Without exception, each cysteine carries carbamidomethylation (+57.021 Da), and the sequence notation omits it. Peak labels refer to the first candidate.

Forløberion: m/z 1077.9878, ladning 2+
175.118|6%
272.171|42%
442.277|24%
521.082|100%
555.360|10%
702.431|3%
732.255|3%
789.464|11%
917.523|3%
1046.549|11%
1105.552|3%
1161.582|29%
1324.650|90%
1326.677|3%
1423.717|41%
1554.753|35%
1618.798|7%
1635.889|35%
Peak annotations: 1324.650 is y11, 272.171 is y2, 1423.717 is y12, 1554.753 is y13, 1161.582 is y10, 442.277 is y4, 1046.549 is y9, 789.464 is y7, 555.360 is y5, 175.118 is y1, 917.523 is y8, 732.255 is b8, 702.431 is y6
Interpretation: GDADGGQMVYDEQSFLGLPR, probability 0.99
Modifications: none
Formula: C92H139N25O33S
Calculated monoisotopic mass: 2153.9688 Da
Precursor mass error: -3.6 ppm
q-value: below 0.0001

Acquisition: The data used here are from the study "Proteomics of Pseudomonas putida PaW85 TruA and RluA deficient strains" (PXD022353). Material from Pseudomonas putida KT2440 was analysed. Conditions of this sample: strain: PaW85 (KT2440 isogenic); material: whole cells; genotype: wild type; medium: M9 glucose + casamino acids; time: mid-log phase. The protease here was trypsin. Instrument used: LTQ Orbitrap XL.